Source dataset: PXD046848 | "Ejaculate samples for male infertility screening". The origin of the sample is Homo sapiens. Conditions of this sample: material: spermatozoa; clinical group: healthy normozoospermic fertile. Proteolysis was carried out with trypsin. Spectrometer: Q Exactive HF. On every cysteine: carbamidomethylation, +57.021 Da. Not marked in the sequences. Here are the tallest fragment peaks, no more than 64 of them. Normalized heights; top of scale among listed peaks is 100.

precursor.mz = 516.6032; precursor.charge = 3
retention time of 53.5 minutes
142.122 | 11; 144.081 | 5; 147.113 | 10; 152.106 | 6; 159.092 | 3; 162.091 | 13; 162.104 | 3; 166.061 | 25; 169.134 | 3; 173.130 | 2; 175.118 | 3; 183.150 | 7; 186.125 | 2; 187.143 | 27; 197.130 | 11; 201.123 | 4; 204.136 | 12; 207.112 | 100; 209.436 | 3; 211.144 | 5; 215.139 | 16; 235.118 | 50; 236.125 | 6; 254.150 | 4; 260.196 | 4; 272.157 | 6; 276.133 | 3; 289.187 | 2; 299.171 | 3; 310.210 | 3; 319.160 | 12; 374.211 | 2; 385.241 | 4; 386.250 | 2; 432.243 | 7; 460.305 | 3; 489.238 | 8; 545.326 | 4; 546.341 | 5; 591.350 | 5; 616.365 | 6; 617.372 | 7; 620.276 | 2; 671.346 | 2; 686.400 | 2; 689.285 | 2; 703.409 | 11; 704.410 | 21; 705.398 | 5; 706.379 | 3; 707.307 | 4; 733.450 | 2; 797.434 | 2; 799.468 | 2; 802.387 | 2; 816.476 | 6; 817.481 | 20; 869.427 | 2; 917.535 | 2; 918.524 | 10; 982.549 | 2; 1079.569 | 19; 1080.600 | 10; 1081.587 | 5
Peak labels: {"147.113": "y1 +K", "260.196": "y2 +L", "187.143": "y3(2+) +L", "460.305": "y4 +S", "591.350": "y5 +M", "706.379": "y6 +D", "869.427": "y7 +Y", "1079.569": "y9 +PL", "235.118": "b4(2+)", "207.112": "a2", "183.150": "internal PL-CO", "201.123": "internal SL", "211.144": "internal PL", "620.276": "internal PLYDM", "707.307": "internal PLYDMS"}
Putative IDs:
1. SFPHPLYDMSLLK (high, 99%)
Monoisotopic mass: 1546.7854 Da | Share of listed intensity explained: 44% | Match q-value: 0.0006 | Protein's organism: Homo sapiens | Neutral mass: 1546.788 Da